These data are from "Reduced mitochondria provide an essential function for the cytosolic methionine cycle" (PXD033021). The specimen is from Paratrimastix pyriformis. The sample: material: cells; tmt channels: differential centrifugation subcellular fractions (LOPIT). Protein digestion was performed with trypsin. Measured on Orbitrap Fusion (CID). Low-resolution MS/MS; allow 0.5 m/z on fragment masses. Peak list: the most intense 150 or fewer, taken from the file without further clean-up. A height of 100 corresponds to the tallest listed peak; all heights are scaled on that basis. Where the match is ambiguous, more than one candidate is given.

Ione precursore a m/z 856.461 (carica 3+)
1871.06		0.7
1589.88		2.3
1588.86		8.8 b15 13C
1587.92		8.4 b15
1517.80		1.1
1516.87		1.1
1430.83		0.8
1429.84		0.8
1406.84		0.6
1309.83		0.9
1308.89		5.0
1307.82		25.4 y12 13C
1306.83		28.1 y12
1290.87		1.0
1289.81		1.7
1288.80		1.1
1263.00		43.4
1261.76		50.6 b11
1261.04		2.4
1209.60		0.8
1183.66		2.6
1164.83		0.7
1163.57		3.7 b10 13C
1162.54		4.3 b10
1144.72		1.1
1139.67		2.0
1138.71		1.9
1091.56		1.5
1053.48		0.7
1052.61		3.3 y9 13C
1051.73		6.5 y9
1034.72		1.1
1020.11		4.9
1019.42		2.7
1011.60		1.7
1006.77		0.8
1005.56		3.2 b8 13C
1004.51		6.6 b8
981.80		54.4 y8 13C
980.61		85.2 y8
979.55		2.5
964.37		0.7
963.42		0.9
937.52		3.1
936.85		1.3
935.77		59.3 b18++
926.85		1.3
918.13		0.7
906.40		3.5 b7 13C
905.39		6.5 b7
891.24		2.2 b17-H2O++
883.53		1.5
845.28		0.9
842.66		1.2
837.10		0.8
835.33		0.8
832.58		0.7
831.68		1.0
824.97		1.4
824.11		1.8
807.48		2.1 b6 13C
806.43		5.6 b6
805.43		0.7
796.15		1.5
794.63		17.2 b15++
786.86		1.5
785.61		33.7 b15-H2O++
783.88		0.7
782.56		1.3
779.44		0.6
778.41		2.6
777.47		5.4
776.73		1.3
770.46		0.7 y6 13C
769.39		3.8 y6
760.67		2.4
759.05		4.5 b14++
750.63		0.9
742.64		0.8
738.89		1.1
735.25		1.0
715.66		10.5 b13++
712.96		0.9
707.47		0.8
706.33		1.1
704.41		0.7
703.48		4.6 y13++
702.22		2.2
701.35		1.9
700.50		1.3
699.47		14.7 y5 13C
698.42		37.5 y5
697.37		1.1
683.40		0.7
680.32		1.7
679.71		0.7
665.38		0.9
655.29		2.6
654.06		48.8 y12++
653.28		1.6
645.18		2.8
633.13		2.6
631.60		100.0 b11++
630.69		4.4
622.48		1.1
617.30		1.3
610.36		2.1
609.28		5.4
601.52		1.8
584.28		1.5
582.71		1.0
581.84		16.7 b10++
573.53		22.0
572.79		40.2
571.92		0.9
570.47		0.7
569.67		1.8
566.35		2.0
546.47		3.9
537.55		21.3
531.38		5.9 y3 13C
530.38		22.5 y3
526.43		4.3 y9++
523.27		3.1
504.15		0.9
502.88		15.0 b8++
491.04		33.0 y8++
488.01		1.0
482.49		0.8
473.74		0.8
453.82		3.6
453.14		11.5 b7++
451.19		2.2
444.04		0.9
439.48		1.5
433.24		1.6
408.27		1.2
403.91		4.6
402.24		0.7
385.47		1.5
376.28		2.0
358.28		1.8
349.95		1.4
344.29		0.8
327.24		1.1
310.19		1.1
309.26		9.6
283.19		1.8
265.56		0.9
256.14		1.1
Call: [+229.1629]-NSGSC[+57.0215]AVVSAVPASAPNAPAPGK[+229.1629] (secure, 99%)
PTMs: a TMT 6/10/11-plex tag on the N-terminus, carbamidomethylation on C5 and a TMT 6/10/11-plex tag on K23; Elemental formula: C104[13C]8H185N29[15N]2O35S; Theoretical neutral mass: 2566.3579 Da; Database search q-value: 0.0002; From protein: Narbonolide/10-deoxymethynolide synthase PikA1 (PAPYR_8948, A0ABQ8U9J5); Protein positions: 11020-11042; Taxon: Paratrimastix pyriformis; Precursor neutral mass: 2566.361 Da